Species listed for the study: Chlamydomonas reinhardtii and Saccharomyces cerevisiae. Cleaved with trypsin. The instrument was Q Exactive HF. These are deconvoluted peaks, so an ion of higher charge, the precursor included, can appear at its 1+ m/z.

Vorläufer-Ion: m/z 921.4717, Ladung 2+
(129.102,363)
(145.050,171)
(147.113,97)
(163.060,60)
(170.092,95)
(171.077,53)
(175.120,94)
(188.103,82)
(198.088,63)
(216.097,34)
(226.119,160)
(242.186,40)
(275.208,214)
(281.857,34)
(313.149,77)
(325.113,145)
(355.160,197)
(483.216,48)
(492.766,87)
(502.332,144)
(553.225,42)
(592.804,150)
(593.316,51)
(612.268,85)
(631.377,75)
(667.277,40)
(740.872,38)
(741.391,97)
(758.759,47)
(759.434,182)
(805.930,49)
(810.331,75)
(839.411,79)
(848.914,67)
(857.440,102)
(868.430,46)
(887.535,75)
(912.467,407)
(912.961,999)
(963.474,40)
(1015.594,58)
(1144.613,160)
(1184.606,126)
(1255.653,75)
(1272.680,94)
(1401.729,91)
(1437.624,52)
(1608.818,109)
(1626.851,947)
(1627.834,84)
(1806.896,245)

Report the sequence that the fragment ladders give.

The precursor, m/z 921.4717 with charge state 2+, has neutral mass 1840.929 Da.

The y ions, taken from the C-terminus, build up from water plus a proton (19.018):
y1 147.113: +128.095 = K
y2 275.208: +128.095 = K
y4 502.332: +227.124 = possibly A + R, or L/I + N, or Q + V
y5 631.377: +129.045 = E
y6 759.434: +128.057 = Q
y7 887.535: +128.101 = K
y8 1015.594: +128.059 = Q
y10 1272.680: +257.086 = possibly E + Q
y11 1401.729: +129.049 = E
y13 1626.851: +225.122 = possibly P + Q
From the last y ion up to MH+: 215.09 = possibly N + T, or Q + S

b ladder from the N-terminus, baseline proton = 1.007:
b2 216.097: +215.090 = possibly N + T, or Q + S
b3 313.149: +97.052 = P

b 313.149 plus y 1401.729 differs from the neutral mass plus two protons by 128.07 = Q

Sequence with mass gaps: (215.090 Da)PQE(257.086 Da)QKQE(227.124 Da)KK.

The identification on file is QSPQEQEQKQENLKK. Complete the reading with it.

Gap 215.090 -> QS (215.091)
Gap 257.086 -> QE (257.101)
Gap 227.124 -> NL (227.127)
The peptide's calculated mass is 1840.928 Da.

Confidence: firm, 99%
Peak identities: 912.961 [p-NH3++], 1626.851 [y13], 912.467 [p-H2O++], 129.102 [y1-H2O], 275.208 [y2], 355.160 [int(PQE)], 759.434 [y6], 226.119 [int(PQ)], 1144.613 [y9], 502.332 [y4], 1608.818 [y13-H2O], 857.440 [y14++], 147.113 [y1], 1272.680 [y10], 1401.729 [y11], 188.103 [a2], 839.411 [b14-H2O++], 313.149 [b3], 1255.653 [y10-NH3], 810.331 [b7-NH3], 887.535 [y7], 631.377 [y5], 848.914 [y14-NH3++], 198.088 [b2-H2O], 1015.594 [y8], 1437.624 [b12-NH3], 483.216 [int(PQEQ)], 553.225 [b5-NH3], 242.186 [int(LK)], 216.097 [b2]